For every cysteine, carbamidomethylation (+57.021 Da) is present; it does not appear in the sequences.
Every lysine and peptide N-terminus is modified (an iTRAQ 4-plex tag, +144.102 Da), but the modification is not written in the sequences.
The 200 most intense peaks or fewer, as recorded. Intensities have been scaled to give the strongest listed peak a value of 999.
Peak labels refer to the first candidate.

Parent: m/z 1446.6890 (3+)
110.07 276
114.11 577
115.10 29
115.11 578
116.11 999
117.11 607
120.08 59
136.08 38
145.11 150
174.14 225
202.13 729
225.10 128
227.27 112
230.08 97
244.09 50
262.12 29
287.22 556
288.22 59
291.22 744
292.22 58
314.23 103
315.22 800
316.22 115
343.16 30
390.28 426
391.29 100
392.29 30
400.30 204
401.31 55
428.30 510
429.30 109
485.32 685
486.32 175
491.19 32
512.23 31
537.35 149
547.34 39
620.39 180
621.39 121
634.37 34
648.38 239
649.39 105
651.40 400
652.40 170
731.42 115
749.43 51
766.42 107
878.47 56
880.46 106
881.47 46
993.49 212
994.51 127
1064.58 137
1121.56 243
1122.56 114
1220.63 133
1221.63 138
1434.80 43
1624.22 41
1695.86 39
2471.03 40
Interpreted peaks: 110.07 [imm. H]; 114.11 [reporter]; 115.10 [reporter]; 115.11 [reporter]; 116.11 [reporter]; 117.11 [reporter]; 120.08 [imm. F]; 136.08 [imm. Y]; 145.11 [intact tag]; 174.14 [a1]; 202.13 [b1]; 225.10 [int SH]; 230.08 [int ND]; 244.09 [int DQ]; 262.12 [int FN]; 287.22 [a2]; 288.22 [a2 isotope]; 291.22 [y1]; 292.22 [y1 isotope]; 315.22 [b2]; 316.22 [b2 isotope]; 343.16 [int DQV]; 390.28 [y2]; 391.29 [y2 isotope]; 392.29 [y2 2nd isotope]; 400.30 [a3]; 401.31 [a3 isotope]; 428.30 [b3]; 429.30 [b3 isotope]; 485.32 [b4]; 486.32 [b4 isotope]; 491.19 [int NDNF]; 537.35 [y3]; 620.39 [a5]; 621.39 [a5 isotope]; 634.37 [y4-NH3]; 648.38 [b5]; 649.39 [b5 isotope]; 651.40 [y4]; 652.40 [y4 isotope]; 731.42 [b6-H2O]; 749.43 [b6]; 766.42 [y5]; 878.47 [b7]; 880.46 [y6]; 881.47 [y6 isotope]; 1064.58 [y8]; 1121.56 [b9]; 1122.56 [b9 isotope]; 1220.63 [b10]; 1221.63 [b10 isotope]
Proposed peptide: GILGYTEDQVVSCDFNSNSHSSTFDAGAGIALNDNFVK [90%]
Modified residues: only the fixed ones
Formula: C182[13C]6H285N49[15N]2O65S
Matched intensity: 94%
Bonds covered: 16 of 37
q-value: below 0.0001

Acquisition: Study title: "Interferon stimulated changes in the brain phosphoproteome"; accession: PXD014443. Organism: Mus musculus. The sample: material: primary astrocytes; extract: singly phosphorylated peptides; fraction: 2. Protease: trypsin. Instrument of acquisition: Q Exactive.